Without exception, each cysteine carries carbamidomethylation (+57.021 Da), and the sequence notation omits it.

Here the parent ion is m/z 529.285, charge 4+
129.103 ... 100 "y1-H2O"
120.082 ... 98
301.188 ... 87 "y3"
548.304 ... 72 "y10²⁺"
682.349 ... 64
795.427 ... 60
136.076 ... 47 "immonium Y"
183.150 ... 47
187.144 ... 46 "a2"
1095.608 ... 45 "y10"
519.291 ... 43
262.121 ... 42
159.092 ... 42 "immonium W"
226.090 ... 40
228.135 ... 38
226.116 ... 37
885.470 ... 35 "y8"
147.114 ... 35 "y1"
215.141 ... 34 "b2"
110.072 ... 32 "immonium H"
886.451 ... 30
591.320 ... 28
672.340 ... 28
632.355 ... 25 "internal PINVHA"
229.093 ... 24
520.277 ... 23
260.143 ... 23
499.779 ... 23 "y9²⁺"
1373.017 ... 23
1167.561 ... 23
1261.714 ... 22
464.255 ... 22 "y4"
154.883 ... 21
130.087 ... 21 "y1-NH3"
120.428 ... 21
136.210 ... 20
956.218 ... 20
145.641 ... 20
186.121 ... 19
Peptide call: LTWYKNNVPINVHAYPGK - 0.90
Calculated monoisotopic mass: 2113.1109 Da
Explained intensity: 45%
Backbone bonds with an ion: 7 of 17
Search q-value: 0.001
Protein: Myomesin-1 isoform X1 (MYOM1, A0ABM5GB75)
Residues: 283-300
Taxon: Pogona vitticeps
Neutral mass: 2113.111 Da

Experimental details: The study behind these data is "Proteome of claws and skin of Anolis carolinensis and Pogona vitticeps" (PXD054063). Species in the dataset: Anolis carolinensis and Pogona vitticeps. Protein cleavage by trypsin. Acquisition: HCD on Orbitrap Exploris 480.